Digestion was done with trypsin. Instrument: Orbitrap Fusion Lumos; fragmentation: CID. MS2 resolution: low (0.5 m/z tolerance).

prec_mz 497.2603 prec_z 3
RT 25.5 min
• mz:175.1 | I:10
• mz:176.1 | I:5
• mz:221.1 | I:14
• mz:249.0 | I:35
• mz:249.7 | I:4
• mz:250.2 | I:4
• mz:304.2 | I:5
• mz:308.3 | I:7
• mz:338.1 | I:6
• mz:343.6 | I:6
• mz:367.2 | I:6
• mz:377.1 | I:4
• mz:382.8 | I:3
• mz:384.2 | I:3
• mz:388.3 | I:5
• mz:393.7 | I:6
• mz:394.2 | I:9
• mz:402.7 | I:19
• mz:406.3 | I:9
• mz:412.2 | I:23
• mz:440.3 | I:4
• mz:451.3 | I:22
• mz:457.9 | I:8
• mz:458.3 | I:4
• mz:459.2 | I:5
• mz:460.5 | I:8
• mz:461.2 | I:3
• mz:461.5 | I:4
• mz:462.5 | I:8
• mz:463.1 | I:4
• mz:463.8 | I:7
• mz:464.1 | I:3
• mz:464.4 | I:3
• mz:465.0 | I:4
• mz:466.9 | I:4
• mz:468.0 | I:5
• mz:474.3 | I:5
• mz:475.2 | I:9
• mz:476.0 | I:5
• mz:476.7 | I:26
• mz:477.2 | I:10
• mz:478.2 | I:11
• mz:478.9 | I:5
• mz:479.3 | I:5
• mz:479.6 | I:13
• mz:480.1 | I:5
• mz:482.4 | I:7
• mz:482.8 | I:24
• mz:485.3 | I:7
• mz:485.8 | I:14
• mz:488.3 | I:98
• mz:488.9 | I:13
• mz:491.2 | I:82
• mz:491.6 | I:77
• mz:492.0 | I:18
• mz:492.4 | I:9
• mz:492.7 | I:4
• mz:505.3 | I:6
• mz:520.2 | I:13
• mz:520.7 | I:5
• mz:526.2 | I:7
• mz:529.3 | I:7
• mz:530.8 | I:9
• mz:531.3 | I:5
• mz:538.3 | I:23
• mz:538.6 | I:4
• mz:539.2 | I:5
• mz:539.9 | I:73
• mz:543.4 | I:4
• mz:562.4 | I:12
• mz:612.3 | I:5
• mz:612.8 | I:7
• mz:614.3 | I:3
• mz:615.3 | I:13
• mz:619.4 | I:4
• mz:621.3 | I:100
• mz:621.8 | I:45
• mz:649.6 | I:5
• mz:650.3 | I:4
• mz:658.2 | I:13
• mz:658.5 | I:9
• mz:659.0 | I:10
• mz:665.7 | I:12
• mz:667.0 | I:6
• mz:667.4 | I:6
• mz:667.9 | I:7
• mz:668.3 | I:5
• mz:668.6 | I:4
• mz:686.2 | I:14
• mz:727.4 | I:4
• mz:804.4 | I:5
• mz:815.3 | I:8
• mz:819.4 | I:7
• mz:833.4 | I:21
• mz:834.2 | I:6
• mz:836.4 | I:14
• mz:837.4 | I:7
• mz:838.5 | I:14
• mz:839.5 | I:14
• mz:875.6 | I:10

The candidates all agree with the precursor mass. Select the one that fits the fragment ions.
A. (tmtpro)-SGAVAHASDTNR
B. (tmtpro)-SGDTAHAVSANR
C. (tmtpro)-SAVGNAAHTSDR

Answer C: (tmtpro)-SAVGNAAHTSDR. b and y ions that find a matching peak: 6 for A, 4 for B and 14 for C.

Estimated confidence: confident, 99%
Labelled peaks: y1 +R at 175.1, y3 +SD at 377.1, y4 +T at 478.2, y5 +H at 615.3, y6 +A at 686.2, b3 +(tmtpro)-SAV at 562.4, b4 +G at 619.4, b6 +NA at 804.4, b6++ at 402.7, b7 +A at 875.6, b11++ at 658.5, precursor-H2O+++ at 491.2